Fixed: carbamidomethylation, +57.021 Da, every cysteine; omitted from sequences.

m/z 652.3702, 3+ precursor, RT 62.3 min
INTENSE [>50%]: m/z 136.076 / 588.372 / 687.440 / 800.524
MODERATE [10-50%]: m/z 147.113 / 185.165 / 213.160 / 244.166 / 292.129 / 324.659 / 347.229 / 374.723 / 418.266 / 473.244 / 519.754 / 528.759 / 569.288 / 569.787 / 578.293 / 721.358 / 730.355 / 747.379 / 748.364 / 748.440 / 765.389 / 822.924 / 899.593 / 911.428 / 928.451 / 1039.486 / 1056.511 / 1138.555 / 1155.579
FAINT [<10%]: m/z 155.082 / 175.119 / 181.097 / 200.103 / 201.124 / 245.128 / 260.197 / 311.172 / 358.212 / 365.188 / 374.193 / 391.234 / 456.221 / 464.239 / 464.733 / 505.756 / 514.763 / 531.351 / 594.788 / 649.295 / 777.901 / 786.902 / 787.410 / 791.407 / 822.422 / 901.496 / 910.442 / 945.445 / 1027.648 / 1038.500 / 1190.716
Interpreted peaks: y_6 = 588.372, y_7 = 687.440, y_8 = 800.524, imm Y = 136.076, b_9-H2O²⁺ = 519.754, y_9 = 899.593, b_9²⁺ = 528.759, b_7-NH3 = 748.364, b_9-NH3 = 1039.486, b_9 = 1056.511, b_8 = 928.451, b_8-NH3 = 911.428, b_10-NH3 = 1138.555, internal YQ = 292.129, internal VL-CO = 185.165, y_14-H2O²⁺ = 748.440, b_7 = 765.389, y_4 = 418.266, y_3 = 347.229, b_10²⁺ = 578.293, b_10-H2O²⁺ isotope = 569.787, b_10 = 1155.579, b_7-H2O = 747.379, y_1 = 147.113, b_10-H2O²⁺ = 569.288, internal VL = 213.160, b_6-H2O²⁺ = 324.659, y_10 = 1027.648, y_5 = 531.351, b_8²⁺ = 464.733, b_7-H2O²⁺ = 374.193, b_8-H2O = 910.442, b_6-NH3 = 649.295, y_11 = 1190.716, b_9-H2O = 1038.500, y_4-NH3²⁺ = 201.124, b_8-NH3²⁺ = 456.221, y_2 = 260.197, b_2 = 200.103
Peptide call: QALEHSVYQVLVGLASIK (firm, 99%)
Precursor mass error: +0.0 ppm
Intensity explained: 79%
Bond coverage: 12 of 17
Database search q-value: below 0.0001
Source protein: ATPase involved in chromosome partitioning (parA2, Q0K5L8)
Species: Cupriavidus necator
Order not fixed by the main ion series: Q1-A2, L3-V7

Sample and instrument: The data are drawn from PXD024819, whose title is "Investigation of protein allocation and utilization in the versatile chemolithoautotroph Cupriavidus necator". Sampled organism(s): Cupriavidus necator H16. Experimental condition: strain: H16 (DSM 428); genome: GCA_000009285.2; material: whole cells; setting: chemostat steady state; medium: minimal medium, ammonium limitation (fructose carbon source); dilution rate: 0.25 per hour. Cleavage enzyme: trypsin. MS instrument: Q Exactive HF | fragmentation: HCD.